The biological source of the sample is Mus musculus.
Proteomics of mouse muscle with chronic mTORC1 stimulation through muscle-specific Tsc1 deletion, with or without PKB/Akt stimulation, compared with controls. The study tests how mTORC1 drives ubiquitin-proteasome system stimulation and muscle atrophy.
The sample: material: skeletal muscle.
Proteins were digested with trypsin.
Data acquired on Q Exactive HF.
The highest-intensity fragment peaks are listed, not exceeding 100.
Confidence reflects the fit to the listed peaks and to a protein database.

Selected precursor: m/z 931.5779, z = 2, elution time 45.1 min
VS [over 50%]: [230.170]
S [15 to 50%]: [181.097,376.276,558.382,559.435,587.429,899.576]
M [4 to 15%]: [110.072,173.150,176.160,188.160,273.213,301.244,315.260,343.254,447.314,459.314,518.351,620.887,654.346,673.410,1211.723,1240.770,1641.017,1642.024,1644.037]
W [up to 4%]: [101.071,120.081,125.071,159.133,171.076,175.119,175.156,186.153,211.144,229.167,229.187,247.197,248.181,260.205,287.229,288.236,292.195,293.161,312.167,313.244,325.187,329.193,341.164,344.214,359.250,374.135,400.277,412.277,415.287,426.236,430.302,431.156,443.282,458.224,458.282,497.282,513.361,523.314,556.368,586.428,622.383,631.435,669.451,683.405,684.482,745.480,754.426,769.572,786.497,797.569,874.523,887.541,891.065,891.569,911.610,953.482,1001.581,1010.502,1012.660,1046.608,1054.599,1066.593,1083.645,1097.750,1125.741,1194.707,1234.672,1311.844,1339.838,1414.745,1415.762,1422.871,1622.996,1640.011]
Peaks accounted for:
- whole tag, 230.170
- internal PLN, 325.187
- y1-NH3, 359.250
- y1, 376.276
- internal PLNT, 426.236
- y2-CH4SO, 459.314
- y2, 523.314
- y3-CH4SO, 558.382
- a1, 559.435
- b1, 587.429
- b7 2+, 620.887
- y3, 622.383
- internal PLNTLD, 654.346
- y4-CH4SO, 673.410
- b2, 684.482
- a3, 769.572
- y5-CH4SO, 786.497
- b3, 797.569
- y6-CH4SO, 887.541
- precursor-CH4SO 2+, 899.576
- b4, 911.610
- y7-CH4SO, 1001.581
- b5, 1012.660
- a6, 1097.750
- b6, 1125.741
- y9-CH4SO, 1211.723
- b7, 1240.770
- a8, 1311.844
- b8, 1339.838
- b9-CH4SO, 1422.871
First choice: [TMT6plex]-K[TMT6plex]PLNTLDVM[Oxidation]K[TMT6plex]
P(correct): 0.99
Modifications: a TMT 6/10/11-plex tag on the N-terminus, a TMT 6/10/11-plex tag on K1, oxidation on M9 and a TMT 6/10/11-plex tag on K10
Precursor error: +5.2 ppm
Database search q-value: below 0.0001
Taxon: Mus musculus
Residues the ladder does not order: none